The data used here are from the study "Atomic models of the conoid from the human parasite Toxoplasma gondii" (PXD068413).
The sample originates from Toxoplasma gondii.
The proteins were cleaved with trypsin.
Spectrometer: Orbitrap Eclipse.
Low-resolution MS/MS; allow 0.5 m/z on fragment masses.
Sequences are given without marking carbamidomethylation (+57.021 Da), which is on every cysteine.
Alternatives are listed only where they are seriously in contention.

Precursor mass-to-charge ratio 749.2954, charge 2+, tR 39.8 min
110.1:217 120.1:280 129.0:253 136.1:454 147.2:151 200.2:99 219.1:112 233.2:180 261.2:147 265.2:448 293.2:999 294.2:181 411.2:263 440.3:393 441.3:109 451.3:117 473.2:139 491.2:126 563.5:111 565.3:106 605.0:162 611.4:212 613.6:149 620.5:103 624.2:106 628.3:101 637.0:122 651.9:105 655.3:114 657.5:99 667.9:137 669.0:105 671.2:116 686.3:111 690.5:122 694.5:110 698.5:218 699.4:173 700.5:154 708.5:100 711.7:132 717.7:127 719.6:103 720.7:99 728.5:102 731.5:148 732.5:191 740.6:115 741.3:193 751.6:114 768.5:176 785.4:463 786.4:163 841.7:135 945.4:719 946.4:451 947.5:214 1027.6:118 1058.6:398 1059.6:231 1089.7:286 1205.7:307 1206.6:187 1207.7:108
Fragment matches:
- 120.1: F immonium
- 147.2: y1
- 265.2: a2
- 293.2: b2
- 440.3: b3
- 441.3: b3 isotope
- 451.3: y4
- 611.4: y5
- 667.9: y11 2+
- 698.5: y6
- 740.6: prec-H2O 2+
- 785.4: y7
- 786.4: y7 isotope
- 945.4: y8
- 946.4: y8 isotope
- 1058.6: y9
- 1059.6: y9 isotope
- 1205.7: y10
- 1206.6: y10 isotope
What it could be:
1. YEFLCSSCCSGK (confidence 99%)
Mods: only the fixed ones
Formula: C61H92N16O22S3
Monoisotopic mass: 1496.5734 Da
Error: +1.9 ppm
Cleavages seen: 9 of 11
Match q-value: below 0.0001